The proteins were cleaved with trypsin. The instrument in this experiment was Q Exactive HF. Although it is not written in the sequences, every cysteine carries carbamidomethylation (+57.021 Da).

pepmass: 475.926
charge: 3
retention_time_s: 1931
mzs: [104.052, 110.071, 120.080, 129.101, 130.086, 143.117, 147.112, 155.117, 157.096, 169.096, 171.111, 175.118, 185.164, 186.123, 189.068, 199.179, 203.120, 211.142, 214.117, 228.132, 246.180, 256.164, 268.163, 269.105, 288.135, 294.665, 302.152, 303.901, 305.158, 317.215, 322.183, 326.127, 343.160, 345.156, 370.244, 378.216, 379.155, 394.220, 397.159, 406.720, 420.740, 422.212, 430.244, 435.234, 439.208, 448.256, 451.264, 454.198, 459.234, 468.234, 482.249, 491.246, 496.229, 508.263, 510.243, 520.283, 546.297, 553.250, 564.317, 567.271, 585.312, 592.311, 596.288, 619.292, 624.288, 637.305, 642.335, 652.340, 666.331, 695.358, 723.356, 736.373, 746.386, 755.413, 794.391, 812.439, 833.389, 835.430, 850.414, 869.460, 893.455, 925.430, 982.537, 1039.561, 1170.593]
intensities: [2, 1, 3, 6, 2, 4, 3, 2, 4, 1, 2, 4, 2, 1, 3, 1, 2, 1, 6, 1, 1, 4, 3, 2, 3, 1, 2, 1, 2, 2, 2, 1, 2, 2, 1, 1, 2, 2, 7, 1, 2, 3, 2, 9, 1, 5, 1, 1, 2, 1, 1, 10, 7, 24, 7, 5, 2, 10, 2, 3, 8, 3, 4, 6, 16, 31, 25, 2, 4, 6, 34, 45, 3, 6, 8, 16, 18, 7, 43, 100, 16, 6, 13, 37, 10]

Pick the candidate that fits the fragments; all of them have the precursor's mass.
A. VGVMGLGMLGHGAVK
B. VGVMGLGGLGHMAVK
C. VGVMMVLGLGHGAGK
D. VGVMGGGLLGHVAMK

Candidate B.

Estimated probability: 99%
Annotation: 104.052 immonium M; 110.071 immonium H; 129.101 a2; 130.086 y1-17; 147.112 y1; 157.096 b2; 228.132 internal GLG; 246.180 y2; 256.164 b3; 288.135 internal GVM; 302.152 internal MGL; 317.215 y3; 326.127 internal GHM; 345.156 internal GVMG; 378.216 y7^2; 397.159 internal GHMA; 406.720 y8^2; 430.244 y4-18; 435.234 y9^2; 439.208 internal LGHM; 448.256 y4; 520.283 y11^2; 585.312 y5; 642.335 y6; 755.413 y7; 812.439 y8; 869.460 y9; 982.537 y10; 1039.561 y11; 1170.593 y12